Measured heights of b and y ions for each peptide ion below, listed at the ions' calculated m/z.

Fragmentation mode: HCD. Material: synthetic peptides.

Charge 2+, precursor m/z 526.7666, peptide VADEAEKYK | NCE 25
(147.113 m/z, 100) [y1]
(171.113 m/z, 559) [b2]
(286.140 m/z, 190) [b3]
(310.176 m/z, 100) [y2]
(384.200 m/z, 40) [y6++]
(415.182 m/z, 80) [b4]
(438.271 m/z, 130) [y3]
(441.714 m/z, 559) [y7++]
(477.232 m/z, 919) [y8++]
(486.219 m/z, 50) [b5]
(567.314 m/z, 130) [y4]
(615.262 m/z, 70) [b6]
(638.351 m/z, 270) [y5]
(743.357 m/z, 40) [b7]
(767.393 m/z, 210) [y6]
(882.420 m/z, 999) [y7]
(906.420 m/z, 100) [b8]
(953.457 m/z, 340) [y8]

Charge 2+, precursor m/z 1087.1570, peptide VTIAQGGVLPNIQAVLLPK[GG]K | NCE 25
(486.303 m/z, 659) [y3]
(513.303 m/z, 70) [b5]
(599.388 m/z, 240) [y4]
(712.472 m/z, 90) [y5]
(726.414 m/z, 200) [b8]
(839.499 m/z, 280) [b9]
(882.577 m/z, 80) [y7]
(895.038 m/z, 110) [y16++]
(930.557 m/z, 170) [y17++]
(987.099 m/z, 110) [y18++]
(1010.636 m/z, 100) [y8]
(1334.815 m/z, 999) [y11]
(1447.900 m/z, 440) [y12]
(1574.927 m/z, 90) [b16]
(1603.989 m/z, 100) [y14]
(1661.011 m/z, 240) [y15]
(1688.010 m/z, 130) [b17]

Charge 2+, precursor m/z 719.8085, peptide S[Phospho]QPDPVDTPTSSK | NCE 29
(147.113 m/z, 20) [y1]
(234.145 m/z, 30) [y2]
(296.064 m/z, 120) [b2]
(321.177 m/z, 30) [y3]
(466.240 m/z, 460) [y9++]
(519.277 m/z, 170) [y5]
(523.754 m/z, 40) [y10++]
(572.280 m/z, 999) [y11++]
(620.325 m/z, 170) [y6]
(735.352 m/z, 160) [y7]
(834.420 m/z, 40) [y8]
(931.473 m/z, 839) [y9]
(1046.500 m/z, 200) [y10]
(1143.553 m/z, 699) [y11]